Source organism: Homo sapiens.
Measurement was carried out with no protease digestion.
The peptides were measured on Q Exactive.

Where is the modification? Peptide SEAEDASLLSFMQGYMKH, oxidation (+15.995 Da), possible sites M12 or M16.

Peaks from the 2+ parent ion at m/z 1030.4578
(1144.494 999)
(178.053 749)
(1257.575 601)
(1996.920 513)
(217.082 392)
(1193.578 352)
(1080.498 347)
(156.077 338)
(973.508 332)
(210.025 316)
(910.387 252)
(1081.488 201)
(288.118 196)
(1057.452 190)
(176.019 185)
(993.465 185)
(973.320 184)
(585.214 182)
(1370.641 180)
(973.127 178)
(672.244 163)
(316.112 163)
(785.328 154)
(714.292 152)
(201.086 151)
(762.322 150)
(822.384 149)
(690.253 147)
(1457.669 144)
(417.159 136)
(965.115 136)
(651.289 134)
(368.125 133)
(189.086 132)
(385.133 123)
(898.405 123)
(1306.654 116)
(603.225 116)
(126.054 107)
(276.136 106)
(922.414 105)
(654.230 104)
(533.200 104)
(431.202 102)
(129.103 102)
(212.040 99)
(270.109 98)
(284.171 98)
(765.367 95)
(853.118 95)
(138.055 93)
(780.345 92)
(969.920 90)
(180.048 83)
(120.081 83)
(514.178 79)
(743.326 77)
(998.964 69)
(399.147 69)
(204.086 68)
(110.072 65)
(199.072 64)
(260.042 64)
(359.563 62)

The position is M16, as in SEAEDASLLSFMQGYM[+15.9949]KH. The fragment evidence, y3 at 431.202 and y5 at 651.289, agrees with M16 but not with M12.

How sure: 99%
Peak identities: 110.072 (imm. H), 120.081 (imm. F), 156.077 (y1), 189.086 (a2), 199.072 (b2-H2O), 201.086 (internal EA), 217.082 (b2), 270.109 (b3-H2O), 276.136 (internal M[+15.9949]K), 284.171 (y2), 288.118 (b3), 316.112 (internal AED), 368.125 (internal GYM[+15.9949]), 399.147 (b4-H2O), 417.159 (b4), 431.202 (y3), 514.178 (b5-H2O), 585.214 (b6-H2O), 603.225 (b6), 651.289 (y5), 672.244 (b7-H2O), 690.253 (b7), 762.322 (y6-NH3), 785.328 (b8-H2O), 822.384 (y14++), 898.405 (b9-H2O), 910.387 (y7), 922.414 (y16++), 1057.452 (y8), 1144.494 (y9), 1193.578 (y10-CH4SO), 1257.575 (y10), 1306.654 (y11-CH4SO), 1370.641 (y11), 1457.669 (y12)